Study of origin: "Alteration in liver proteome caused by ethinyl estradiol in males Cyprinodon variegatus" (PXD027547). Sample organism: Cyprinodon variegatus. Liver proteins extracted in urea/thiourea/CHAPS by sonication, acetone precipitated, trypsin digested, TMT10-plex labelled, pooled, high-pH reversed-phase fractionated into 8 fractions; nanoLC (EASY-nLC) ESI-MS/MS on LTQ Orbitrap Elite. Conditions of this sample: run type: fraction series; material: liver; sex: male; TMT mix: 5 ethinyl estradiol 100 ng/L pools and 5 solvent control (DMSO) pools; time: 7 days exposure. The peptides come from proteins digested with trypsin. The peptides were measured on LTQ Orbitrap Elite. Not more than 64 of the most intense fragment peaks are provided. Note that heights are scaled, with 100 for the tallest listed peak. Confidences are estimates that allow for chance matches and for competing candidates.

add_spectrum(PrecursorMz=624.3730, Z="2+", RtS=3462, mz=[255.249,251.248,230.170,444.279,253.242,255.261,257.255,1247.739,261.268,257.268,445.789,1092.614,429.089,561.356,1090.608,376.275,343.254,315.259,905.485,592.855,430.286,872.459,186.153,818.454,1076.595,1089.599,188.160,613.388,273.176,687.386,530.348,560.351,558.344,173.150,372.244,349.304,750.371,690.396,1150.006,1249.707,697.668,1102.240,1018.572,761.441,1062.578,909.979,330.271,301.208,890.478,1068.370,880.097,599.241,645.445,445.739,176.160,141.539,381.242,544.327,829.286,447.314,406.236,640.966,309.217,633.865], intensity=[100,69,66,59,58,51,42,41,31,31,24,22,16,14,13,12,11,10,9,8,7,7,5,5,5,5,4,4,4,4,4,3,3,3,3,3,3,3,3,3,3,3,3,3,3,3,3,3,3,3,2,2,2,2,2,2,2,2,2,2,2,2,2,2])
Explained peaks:
tag ion 230.170
precursor 1247.739
y3 561.356
y1 376.275
b1 343.254
a1 315.259
y6 905.485
b2 430.286
b6 872.459
y5 818.454
b4 687.386
a3 530.348
b3 558.344
y4 690.396
y3-NH3 544.327
Ranked matches: {"(tmt)-LSQEGQK(tmt)": "90%"}
Mods: a TMT 6/10/11-plex tag on the N-terminus and a TMT 6/10/11-plex tag on K7
Molecular formula: C48[13C]8H96N12[15N]2O17
Precursor mass error: +2.2 ppm
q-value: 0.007
Protein: enoyl-CoA hydratase (A0A3Q2EJ81)
Position in protein: 105-111
Neutral mass: 1246.731 Da